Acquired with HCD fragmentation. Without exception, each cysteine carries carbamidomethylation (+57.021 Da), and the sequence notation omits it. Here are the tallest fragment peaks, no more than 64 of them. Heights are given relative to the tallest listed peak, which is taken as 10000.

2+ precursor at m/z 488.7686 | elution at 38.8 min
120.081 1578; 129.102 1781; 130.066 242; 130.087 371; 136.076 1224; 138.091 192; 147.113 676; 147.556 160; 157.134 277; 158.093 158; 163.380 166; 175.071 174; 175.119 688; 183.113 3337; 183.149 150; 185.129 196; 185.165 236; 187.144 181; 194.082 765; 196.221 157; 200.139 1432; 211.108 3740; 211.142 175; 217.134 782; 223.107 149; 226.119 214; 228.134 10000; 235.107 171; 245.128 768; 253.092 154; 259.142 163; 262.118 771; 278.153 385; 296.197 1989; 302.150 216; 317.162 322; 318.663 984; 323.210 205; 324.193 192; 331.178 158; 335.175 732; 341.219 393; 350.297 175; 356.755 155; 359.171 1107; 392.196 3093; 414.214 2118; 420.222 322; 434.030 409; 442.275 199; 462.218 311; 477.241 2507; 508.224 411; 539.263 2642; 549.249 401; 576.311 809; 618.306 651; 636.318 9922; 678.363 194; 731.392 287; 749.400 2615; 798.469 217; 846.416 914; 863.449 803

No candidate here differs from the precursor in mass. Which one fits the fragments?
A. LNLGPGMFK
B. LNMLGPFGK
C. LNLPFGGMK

Candidate C, LNLPFGGMK.

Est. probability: 99%
What each peak is: 228.134 (b2+), 636.318 (y6+), 211.108 (b2-NH3+), 392.196 (y4+), 539.263 (y5+), 749.400 (y7+), 129.102 (y1-H2O+), 120.081 (immonium F), 200.139 (a2+), 359.171 (int PFGG), 318.663 (y6++), 846.416 (y8-NH3+), 863.449 (y8+), 217.134 (int PF-CO), 262.118 (int FGG), 245.128 (int PF), 335.175 (y3+), 147.113 (y1+), 341.219 (b3+), 278.153 (y2+), 130.087 (y1-NH3+), 317.162 (y3-H2O+), 302.150 (int PFG), 323.210 (b3-H2O+), 324.193 (b3-NH3+)